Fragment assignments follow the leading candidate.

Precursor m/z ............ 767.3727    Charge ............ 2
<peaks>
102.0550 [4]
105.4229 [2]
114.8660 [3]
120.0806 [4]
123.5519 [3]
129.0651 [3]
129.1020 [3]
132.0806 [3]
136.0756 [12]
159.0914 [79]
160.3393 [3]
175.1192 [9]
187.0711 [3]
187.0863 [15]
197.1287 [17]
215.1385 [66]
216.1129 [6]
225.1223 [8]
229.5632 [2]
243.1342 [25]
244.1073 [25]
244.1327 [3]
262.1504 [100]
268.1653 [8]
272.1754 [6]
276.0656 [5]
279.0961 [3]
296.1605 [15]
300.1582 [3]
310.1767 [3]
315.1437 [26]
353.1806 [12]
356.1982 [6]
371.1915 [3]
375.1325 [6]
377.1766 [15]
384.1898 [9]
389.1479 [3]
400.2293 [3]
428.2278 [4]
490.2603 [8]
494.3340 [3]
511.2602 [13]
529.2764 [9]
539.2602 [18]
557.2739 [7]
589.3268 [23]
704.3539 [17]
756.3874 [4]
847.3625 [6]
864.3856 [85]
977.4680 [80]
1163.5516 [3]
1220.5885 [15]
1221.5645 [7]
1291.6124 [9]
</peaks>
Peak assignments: 175.1192 = y_1 | 262.1504 = y_2 | 377.1766 = y_3 | 490.2603 = y_4 | 589.3268 = y_5 | 704.3539 = y_6 | 864.3856 = y_7 | 977.4680 = y_8 | 1163.5516 = y_9 | 1220.5885 = y_10 | 1291.6124 = y_11 | 243.1342 = b_2 | 371.1915 = b_4 | 557.2739 = b_5 | 847.3625 = y_7-NH3 | 225.1223 = b_2-H2O | 296.1605 = b_3-H2O | 353.1806 = b_4-H2O | 539.2602 = b_5-H2O | 102.0550 = a_1 | 215.1385 = a_2 | 529.2764 = a_5 | 129.0651 = internal AG | 216.1129 = internal GW-CO | 244.1073 = internal GW | 276.0656 = internal C(cam)D | 315.1437 = internal AGW | 375.1325 = internal C(cam)DV | 389.1479 = internal IC(cam)D | 428.2278 = internal LAGW | 159.0914 = immonium W
Hits:
#1 ELAGWIC(cam)DVLDSR | confident, 99%
Error: +1.0 ppm
Explained intensity: 83%
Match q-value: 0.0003

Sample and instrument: Protease: trypsin. The peptides were measured on Q Exactive. Peaks come from MaxQuant's processed lists, in which most multiply charged fragments are given as 1+.